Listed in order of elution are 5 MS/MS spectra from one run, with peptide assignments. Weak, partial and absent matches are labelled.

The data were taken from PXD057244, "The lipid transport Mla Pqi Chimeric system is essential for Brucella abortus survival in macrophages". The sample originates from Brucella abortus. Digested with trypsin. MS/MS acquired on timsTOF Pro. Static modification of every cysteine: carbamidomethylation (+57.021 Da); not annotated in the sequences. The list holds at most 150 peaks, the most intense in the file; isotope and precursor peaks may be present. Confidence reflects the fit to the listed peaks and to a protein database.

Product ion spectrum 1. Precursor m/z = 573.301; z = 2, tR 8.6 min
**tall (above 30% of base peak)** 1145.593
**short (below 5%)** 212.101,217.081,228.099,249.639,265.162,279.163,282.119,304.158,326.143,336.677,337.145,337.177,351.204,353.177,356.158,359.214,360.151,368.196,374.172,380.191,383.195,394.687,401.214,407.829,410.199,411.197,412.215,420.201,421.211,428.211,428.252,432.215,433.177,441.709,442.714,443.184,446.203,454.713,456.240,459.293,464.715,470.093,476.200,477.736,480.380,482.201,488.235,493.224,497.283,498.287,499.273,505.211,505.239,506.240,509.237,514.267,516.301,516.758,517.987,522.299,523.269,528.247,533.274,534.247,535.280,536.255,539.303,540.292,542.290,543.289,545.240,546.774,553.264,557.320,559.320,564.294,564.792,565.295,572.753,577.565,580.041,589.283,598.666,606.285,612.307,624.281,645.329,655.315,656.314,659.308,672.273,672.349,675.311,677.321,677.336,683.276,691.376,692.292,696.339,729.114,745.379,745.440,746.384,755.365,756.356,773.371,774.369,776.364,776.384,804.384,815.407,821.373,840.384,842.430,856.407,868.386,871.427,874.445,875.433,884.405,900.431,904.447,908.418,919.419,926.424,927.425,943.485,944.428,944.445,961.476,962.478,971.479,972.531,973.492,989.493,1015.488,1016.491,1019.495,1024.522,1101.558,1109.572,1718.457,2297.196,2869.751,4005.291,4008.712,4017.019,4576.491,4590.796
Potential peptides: {"LASTTDRPER": "90%"}
Fragment annotation: y2 (304.158), y5++ (336.677), y3 (401.214), b5-H2O (456.240), b9-NH3++ (477.736), y9++ (516.758), y4-H2O (539.303), y4-NH3 (540.292), y4 (557.320), precursor-H2O++ (564.294), precursor-NH3++ (564.792), precursor-NH3++ M+1 (565.295), b6 (589.283), y5-NH3 (655.315), y5 (672.349), b7 (745.379), y6-H2O (755.365), y6-NH3 (756.356), b8 (842.430), y7 (874.445), a9 (943.485), y8-NH3 (944.445), y8 (961.476), b9 (971.479), y9-NH3 (1015.488), y9-NH3 M+1 (1016.491), precursor (1145.593)

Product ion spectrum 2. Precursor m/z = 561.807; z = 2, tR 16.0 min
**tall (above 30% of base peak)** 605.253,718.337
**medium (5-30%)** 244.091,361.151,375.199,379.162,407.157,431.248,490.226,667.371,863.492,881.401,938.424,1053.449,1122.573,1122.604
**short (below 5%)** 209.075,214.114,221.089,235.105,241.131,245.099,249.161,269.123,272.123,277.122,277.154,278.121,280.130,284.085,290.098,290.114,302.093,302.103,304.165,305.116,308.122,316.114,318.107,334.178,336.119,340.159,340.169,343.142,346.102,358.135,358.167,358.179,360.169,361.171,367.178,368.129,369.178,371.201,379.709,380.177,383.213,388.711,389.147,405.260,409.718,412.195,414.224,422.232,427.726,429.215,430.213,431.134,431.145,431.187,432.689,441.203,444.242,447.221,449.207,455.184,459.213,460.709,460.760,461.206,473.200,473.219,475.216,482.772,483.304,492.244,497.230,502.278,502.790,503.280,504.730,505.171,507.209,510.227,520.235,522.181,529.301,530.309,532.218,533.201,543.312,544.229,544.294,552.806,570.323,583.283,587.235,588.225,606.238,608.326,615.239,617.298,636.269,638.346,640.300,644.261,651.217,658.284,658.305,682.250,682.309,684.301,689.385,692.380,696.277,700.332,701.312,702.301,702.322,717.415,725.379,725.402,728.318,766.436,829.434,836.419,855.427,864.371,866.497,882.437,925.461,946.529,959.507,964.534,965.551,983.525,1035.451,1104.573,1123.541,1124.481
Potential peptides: {"TGTPVHVHFK": "90%"}
Fragment annotation: y2-NH3 (277.154), y3 (431.248), y8++ (482.772), y9-H2O++ (502.278), precursor-H2O++ (552.806), y5 (667.371), b7 (692.380), y6 (766.436), b8 (829.434), y7 (863.492), y8-H2O (946.529), y8 (964.534), precursor (1122.604)
Further peaks fit a co-eluting peptide: ADGYIDDAER/2 at m/z 562.75, with b3 (244.091), y2 (304.165), y3 (375.199), b4 (407.157), y4 (490.226), y5 (605.253), y6 (718.337), y7 (881.401), y8 (938.424), y9 (1053.449)

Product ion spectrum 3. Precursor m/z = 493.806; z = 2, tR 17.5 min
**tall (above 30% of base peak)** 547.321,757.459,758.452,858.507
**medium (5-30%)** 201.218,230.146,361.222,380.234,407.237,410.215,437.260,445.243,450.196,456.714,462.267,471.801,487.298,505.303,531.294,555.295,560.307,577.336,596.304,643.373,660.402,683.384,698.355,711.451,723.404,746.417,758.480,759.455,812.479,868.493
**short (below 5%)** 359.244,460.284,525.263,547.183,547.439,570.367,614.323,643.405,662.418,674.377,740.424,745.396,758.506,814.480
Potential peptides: {"KTPLSTIAR": "99%"}
Fragment annotation: b2 (230.146), y3 (359.244), y4 (460.284), y5 (547.321), y6-NH3 (643.373), y6 (660.402), y7-NH3 (740.424), y7 (757.459), b8 (812.479), y8 (858.507)

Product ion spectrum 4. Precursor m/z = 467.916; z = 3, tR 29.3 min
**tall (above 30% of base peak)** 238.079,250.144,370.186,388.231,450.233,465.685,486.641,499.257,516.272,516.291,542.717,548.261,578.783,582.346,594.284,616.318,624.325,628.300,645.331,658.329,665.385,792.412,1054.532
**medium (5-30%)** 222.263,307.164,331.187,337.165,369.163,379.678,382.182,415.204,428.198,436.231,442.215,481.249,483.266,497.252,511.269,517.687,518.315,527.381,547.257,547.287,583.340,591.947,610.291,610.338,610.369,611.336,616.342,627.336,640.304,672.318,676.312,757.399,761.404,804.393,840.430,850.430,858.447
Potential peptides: {"LPHYVFEQVNR": "99%"}
Fragment annotation: y3 (388.231), int PHYV (497.252), y4-NH3 (499.257), b4 (511.269), y4 (516.291), b5 (610.338), b5 M+1 (611.336), y5-NH3 (628.300), y5 (645.331), b6 (757.399), y6 (792.412), y8 (1054.532)

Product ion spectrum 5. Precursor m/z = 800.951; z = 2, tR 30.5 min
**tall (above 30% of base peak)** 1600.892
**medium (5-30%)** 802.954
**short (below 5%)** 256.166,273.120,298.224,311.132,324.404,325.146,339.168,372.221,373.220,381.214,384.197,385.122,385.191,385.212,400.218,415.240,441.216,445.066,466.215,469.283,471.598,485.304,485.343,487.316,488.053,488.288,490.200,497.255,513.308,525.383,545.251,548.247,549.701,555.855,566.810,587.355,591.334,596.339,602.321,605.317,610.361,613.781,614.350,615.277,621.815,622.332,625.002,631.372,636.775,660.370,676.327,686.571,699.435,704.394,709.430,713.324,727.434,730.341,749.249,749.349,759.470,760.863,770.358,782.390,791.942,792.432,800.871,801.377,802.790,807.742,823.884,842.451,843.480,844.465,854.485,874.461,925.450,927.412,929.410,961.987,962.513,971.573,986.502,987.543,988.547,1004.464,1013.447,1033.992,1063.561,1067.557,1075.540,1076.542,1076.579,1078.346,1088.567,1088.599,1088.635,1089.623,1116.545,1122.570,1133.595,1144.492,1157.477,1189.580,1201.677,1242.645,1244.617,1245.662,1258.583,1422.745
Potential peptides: {"KGDVITIDGASGQVLK": "60%"}
Fragment annotation: b4 (400.218), y4 (487.316), b5 (513.308), b6-H2O (596.339), b6 (614.350), b13++ (621.815), y6 (631.372), a7 (699.435), b7-H2O (709.430), b7 (727.434), precursor-H2O++ (791.942), precursor-NH3++ (792.432), b8 (842.451), y9 (874.461), y10 (987.543), y10 M+1 (988.547), y11 (1088.599), y12 (1201.677), b13 (1242.645), precursor (1600.892)